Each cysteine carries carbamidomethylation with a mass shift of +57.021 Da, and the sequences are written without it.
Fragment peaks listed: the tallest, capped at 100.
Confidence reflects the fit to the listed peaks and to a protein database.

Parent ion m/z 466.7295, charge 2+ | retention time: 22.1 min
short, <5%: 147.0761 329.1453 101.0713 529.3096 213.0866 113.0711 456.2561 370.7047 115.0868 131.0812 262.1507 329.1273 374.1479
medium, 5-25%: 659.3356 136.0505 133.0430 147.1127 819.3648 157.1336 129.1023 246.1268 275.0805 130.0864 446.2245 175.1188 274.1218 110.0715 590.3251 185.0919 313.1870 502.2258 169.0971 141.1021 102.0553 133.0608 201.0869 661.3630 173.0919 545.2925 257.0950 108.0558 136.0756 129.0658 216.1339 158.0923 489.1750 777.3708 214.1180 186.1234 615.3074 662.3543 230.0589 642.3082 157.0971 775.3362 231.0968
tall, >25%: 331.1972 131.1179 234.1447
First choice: LCNVDPSK
Confidence: 99%
Close rivals: none close
Mods: only the fixed ones; Elemental formula: C38H65N11O14S; Error: +1.2 ppm; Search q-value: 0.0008; Observed mass: 931.444 Da
Fragment ions: 331.1972 (y3), 234.1447 (y2), 659.3356 (y6), 133.0430 (C(cam) immonium), 147.1127 (y1), 819.3648 (y7), 129.1023 (y1-H2O), 246.1268 (a2), 130.0864 (y1-NH3), 446.2245 (y4), 274.1218 (b2), 313.1870 (y3-H2O), 545.2925 (y5), 216.1339 (y2-H2O), 489.1750 (internal CNVD), 642.3082 (y6-NH3), 329.1453 (internal NVD), 374.1479 (internal CNV)

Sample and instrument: Material from Synechococcus elongatus PCC 7942 = FACHB-805 was analysed. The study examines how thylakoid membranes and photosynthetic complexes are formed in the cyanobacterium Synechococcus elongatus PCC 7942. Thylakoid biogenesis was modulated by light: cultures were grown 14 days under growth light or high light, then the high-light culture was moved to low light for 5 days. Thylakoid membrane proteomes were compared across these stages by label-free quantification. Digest: trypsin. Acquisition was done on Q Exactive.